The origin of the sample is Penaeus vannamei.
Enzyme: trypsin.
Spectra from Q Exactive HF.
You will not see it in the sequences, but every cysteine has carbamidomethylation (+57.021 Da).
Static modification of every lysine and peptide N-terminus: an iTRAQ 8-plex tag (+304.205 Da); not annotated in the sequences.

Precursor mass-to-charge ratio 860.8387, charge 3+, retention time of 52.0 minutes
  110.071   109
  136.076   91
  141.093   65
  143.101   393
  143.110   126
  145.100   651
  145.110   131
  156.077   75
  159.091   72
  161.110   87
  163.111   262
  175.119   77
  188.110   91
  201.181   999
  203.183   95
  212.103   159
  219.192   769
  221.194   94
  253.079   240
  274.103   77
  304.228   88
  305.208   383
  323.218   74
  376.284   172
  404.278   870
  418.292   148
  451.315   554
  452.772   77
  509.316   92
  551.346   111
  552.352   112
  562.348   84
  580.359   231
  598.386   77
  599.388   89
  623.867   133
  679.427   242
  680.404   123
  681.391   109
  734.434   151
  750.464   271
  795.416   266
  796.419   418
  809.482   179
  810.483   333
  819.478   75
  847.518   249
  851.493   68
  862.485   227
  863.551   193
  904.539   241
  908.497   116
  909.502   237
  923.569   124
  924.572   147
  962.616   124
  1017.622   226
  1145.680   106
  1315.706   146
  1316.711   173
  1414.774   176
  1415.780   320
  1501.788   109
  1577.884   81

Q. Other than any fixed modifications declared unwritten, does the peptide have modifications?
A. The answer is no.

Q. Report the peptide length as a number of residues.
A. Peptide length = 20 residues.

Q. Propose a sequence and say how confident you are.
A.
* LGSTAIGIQTSEGVVLAVEK (99%)

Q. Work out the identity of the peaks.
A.
y1	451.315
y2	580.359
y3	679.427
y4	750.464
y5	863.551
y6	962.616
b1	418.292
b3	562.348
b5	734.434
b6	847.518
b7	904.539
b8	1017.622
b9	1145.680
y8-17(2+)	551.346
internal SEG	274.103

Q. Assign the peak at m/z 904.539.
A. The ion b7 accounts for m/z 904.539: the first 7 residues (LGSTAIG), charge 1+.

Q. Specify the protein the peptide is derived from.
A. Proteasome subunit alpha type (C7M84_009489, A0A3R7PNG1), residues 33 to 52.